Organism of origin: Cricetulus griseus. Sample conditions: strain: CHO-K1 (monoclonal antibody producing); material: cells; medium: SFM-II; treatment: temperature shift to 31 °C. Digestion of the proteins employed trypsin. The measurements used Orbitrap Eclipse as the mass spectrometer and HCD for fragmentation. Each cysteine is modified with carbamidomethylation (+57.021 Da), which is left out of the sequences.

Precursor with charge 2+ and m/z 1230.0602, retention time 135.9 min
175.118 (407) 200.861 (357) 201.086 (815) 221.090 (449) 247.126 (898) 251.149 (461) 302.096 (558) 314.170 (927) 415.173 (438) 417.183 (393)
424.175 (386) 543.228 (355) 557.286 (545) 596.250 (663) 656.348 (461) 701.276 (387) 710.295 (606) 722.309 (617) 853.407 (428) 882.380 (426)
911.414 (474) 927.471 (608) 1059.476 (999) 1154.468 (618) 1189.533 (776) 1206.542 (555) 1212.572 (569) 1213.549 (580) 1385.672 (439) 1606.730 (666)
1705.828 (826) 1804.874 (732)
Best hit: AEILSNWNMFVGSQATNYGEDL - probable, 90%
Formula: C108H159N27O37S | Intensity explained: 48% | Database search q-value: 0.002 | Termini: one end was not made by the enzyme
Peak assignments:
* 247.126 = y2
* 596.250 = y5
* 710.295 = y6
* 882.380 = y8
* 1154.468 = y11
* 201.086 = b2
* 314.170 = b3
* 1059.476 = b9
* 1206.542 = b10
* 415.173 = y4-H2O
* 911.414 = b8-NH3
* 1189.533 = b10-NH3
* 302.096 = int. GED